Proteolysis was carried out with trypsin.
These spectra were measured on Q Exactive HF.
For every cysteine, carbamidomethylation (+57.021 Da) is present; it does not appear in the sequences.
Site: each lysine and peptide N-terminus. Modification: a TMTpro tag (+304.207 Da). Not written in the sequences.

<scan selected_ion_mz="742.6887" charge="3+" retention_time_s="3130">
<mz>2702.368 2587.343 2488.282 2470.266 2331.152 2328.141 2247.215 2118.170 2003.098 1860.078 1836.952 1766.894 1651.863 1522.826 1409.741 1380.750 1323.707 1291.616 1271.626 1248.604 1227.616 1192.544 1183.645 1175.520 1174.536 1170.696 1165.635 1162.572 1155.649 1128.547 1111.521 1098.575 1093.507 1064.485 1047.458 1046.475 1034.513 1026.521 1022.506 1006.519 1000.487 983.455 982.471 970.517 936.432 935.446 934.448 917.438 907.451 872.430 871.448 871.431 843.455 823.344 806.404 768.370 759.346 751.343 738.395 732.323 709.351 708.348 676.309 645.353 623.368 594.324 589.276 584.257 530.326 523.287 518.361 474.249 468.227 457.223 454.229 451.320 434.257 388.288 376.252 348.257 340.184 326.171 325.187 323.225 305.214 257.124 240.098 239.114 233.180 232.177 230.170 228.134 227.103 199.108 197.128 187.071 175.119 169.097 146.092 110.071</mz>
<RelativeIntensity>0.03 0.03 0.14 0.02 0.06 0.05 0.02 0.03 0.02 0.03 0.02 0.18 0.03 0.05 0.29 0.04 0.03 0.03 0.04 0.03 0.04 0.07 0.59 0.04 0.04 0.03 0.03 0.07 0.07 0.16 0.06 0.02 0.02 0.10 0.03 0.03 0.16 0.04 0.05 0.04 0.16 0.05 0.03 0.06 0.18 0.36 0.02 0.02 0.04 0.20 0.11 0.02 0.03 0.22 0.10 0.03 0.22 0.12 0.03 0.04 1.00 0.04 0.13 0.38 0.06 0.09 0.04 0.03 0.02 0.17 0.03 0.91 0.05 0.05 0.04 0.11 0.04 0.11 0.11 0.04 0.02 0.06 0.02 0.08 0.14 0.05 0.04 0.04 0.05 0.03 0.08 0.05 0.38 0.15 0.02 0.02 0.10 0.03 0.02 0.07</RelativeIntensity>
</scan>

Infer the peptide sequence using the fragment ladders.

The precursor, m/z 742.6887 with charge state 3+, has neutral mass 2225.044 Da.

Start at 19.018 (water plus a proton) and follow the y series from the C-terminus:
y1 175.119: +156.101 = R
y(n) 474.249: +299.130 = an open gap
y(n) 589.276: +115.027 = D
y(n) 676.309: +87.033 = S
y(n) 823.344: +147.035 = M(+15.99)
y(n) 936.432: +113.088 = L/I
y(n) 1064.485: +128.053 = Q
y(n) 1192.544: +128.059 = Q
y(n) 1291.616: +99.072 = V
What is left from the last y ion to MH+: 934.44 = an open gap

The b-ion series, read from the N-terminus, with a start of 1.007 (one proton):
b1 376.252: +375.245 = A with the terminal +304.21
b2 523.287: +147.035 = M(+15.99)
b3 594.324: +71.037 = A
b4 709.351: +115.027 = D
b5 806.404: +97.053 = P
b6 935.446: +129.042 = E
b7 1034.513: +99.067 = V
b8 1162.572: +128.059 = Q

Together the steps give AM[+15.9949]ADPEVQQLM[+15.9949]SD(299.130 Da)R, with each open stretch written as its mass. Read L as L or I.

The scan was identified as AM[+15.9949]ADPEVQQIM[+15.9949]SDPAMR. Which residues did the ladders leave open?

299.130: PAM, 299.130 by calculation
Peptide mass: 2225.045 Da (calculated).

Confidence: 0.99
Peak annotations:
int PA	169.097
y1	175.119
int AD	187.071
int PE-CO	199.108
int PE	227.103
int VQ	228.134
int QQ	257.124
cleaved tag	305.214
int PEV	326.171
a1	348.257
b1	376.252
int PEVQ	454.229
y4-NH3	457.223
y4	474.249
b2	523.287
b3-CH4SO	530.326
y5	589.276
b3	594.324
b4-CH4SO	645.353
y6	676.309
b4	709.351
y7-CH4SO	759.346
b5	806.404
y7	823.344
b6-CH4SO	871.448
y8-CH4SO	872.430
a6	907.451
b6-H2O	917.438
b6	935.446
y8	936.432
b7-CH4SO	970.517
y9-CH4SO	1000.487
a7	1006.519
b7	1034.513
y9-H2O	1046.475
y9-NH3	1047.458
y9	1064.485
b8-CH4SO	1098.575
y10-CH4SO	1128.547
b8	1162.572
y10-H2O	1174.536
y10-NH3	1175.520
y10	1192.544
y11-CH4SO	1227.616
y11	1291.616